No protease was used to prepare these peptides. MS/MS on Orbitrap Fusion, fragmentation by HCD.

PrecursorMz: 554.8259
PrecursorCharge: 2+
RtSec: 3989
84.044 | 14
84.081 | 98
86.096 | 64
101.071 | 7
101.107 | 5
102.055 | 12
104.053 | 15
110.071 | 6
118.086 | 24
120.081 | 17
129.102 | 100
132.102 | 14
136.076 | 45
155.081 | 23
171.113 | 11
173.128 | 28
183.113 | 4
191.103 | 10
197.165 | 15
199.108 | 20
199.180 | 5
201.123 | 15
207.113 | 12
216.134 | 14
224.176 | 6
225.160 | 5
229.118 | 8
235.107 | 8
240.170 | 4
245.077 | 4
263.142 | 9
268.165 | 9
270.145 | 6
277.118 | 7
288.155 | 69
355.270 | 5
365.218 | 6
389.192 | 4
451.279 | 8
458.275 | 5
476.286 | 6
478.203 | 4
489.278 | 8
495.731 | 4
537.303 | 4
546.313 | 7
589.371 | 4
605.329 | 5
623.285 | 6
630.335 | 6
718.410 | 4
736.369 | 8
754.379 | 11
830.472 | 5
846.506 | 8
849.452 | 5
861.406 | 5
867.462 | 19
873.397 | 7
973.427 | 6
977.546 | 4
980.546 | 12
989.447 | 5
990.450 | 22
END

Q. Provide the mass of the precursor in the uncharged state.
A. (m/z − 1.00728) × 2 = 1107.637 Da.

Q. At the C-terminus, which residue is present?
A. L/I, that is, leucine or isoleucine.

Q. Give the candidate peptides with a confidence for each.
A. KLLSKFEMI
Est. probability: 0.99

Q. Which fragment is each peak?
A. {"84.04": "E-H2O immonium", "84.08": "K-NH3 immonium", "86.10": "L/I immonium", "101.11": "a1+", "102.06": "E immonium", "104.05": "M immonium", "120.08": "F immonium", "132.10": "y1+", "224.18": "b2-H2O+", "225.16": "b2-NH3+", "263.14": "y2+", "355.27": "b3+", "476.29": "int LSKF", "489.28": "b8++", "546.31": "precursor-NH3++", "736.37": "y6-H2O+", "754.38": "y6+", "846.51": "b7+", "849.45": "y7-H2O+", "867.46": "y7+", "977.55": "b8+", "980.55": "y8+"}

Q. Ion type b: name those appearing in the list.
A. b3, b7 and b8.

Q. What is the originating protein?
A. Rho-associated protein kinase 1 (ROCK1, Q13464), residues 105 to 113 (other genes whose proteins hold it: 1).